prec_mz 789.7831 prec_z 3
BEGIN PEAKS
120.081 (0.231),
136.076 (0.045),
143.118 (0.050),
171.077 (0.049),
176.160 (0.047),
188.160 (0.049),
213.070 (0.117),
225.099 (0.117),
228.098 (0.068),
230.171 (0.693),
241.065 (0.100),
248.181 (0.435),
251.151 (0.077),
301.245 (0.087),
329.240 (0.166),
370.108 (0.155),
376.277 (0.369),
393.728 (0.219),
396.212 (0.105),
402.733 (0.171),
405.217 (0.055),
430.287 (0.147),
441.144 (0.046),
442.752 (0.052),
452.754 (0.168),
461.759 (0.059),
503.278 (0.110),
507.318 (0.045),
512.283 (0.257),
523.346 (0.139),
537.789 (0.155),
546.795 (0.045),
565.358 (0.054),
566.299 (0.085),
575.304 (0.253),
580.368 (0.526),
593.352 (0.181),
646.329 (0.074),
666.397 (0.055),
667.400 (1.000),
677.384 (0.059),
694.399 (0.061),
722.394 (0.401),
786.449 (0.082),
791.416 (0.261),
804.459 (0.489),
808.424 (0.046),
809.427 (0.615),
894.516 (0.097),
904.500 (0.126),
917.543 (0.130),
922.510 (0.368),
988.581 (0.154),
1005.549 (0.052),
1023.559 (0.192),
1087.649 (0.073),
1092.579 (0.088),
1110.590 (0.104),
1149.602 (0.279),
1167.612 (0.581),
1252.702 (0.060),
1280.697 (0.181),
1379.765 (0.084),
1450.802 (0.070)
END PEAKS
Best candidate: (tmt)-VTYESLTSGIVAIHSGFK(tmt)
Match confidence: very high
Mods: a TMT 6/10/11-plex tag on the N-terminus and a TMT 6/10/11-plex tag on K18
Chemical formula: C103[13C]8H177N23[15N]2O31
Theoretical neutral mass: 2366.3251 Da
Precursor mass error: +1.0 ppm
Matched intensity: 76%
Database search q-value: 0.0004
Neutral mass: 2366.327 Da
Matched peaks: [(120.081, "imm(F)"), (136.076, "imm(Y)"), (225.099, "internal HS"), (230.171, "cleaved tag"), (251.151, "internal IH"), (301.245, "a1"), (329.240, "b1"), (376.277, "y1"), (393.728, "y5-H2O^2"), (402.733, "y5^2"), (430.287, "b2"), (523.346, "y2"), (565.358, "a3"), (580.368, "y3"), (593.352, "b3"), (667.400, "y4"), (694.399, "a4"), (722.394, "b4"), (786.449, "y5-H2O"), (791.416, "b5-H2O"), (804.459, "y5"), (809.427, "b5"), (894.516, "a6"), (904.500, "b6-H2O"), (917.543, "y6"), (922.510, "b6"), (988.581, "y7"), (1005.549, "b7-H2O"), (1023.559, "b7"), (1087.649, "y8"), (1092.579, "b8-H2O"), (1110.590, "b8"), (1149.602, "b9-H2O"), (1167.612, "b9"), (1252.702, "a10"), (1280.697, "b10"), (1379.765, "b11"), (1450.802, "b12")]

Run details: This sample is of Rattus norvegicus origin. The sample: material: whole brain. For digestion, trypsin was used. MS/MS on Orbitrap Fusion, fragmentation by HCD.